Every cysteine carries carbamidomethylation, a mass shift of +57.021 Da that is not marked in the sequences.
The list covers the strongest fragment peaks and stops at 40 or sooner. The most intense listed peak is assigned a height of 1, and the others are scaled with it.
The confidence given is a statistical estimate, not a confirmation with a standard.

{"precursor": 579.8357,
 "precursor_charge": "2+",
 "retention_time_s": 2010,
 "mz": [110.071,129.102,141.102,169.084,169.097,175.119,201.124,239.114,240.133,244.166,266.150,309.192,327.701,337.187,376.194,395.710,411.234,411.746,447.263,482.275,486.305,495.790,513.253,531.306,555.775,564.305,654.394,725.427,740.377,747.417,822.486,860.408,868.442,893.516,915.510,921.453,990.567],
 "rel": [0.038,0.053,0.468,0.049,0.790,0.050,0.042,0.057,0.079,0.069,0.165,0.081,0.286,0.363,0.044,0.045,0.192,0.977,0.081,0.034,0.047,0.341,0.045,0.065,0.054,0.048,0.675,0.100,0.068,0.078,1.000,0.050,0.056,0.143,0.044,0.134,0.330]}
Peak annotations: 244.17 -> y2 | 486.31 -> y3 | 654.39 -> y5 | 327.70 -> y5(2+) | 725.43 -> y6 | 822.49 -> y7 | 411.75 -> y7(2+) | 893.52 -> y8 | 447.26 -> y8(2+) | 990.57 -> y9 | 495.79 -> y9(2+) | 531.31 -> y10(2+) | 169.10 -> b2 | 266.15 -> b3 | 337.19 -> b4 | 915.51 -> b9 | 129.10 -> y1-H2O | 141.10 -> a2 | 309.19 -> a4 | 240.13 -> internal APA | 411.23 -> internal PAK(gg) | 482.28 -> internal APAK(gg)
ID: PAPAPAPAK(gg)PK
Reliability: confident
PTMs: a diglycine remnant of ubiquitin on K9 | Chemical formula: C53H87N15O14 | Precursor mass error: +1.0 ppm | Protein: Myosin light chain 1/3, skeletal muscle isoform (Myl1, P05977) | Position in protein: 18-28 | Observed mass: 1157.657 Da | Stretches of unproven order: P7-A8, P10-K11

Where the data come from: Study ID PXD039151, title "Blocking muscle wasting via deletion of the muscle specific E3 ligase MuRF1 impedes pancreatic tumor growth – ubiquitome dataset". Sample organism: Mus musculus. The sample: material: tibialis anterior muscle (pooled); extract: diGly (K-ε-GG) ubiquitin remnant peptide enrichment. Digest: trypsin. The spectra come from Orbitrap Fusion Lumos, and fragmentation was by HCD.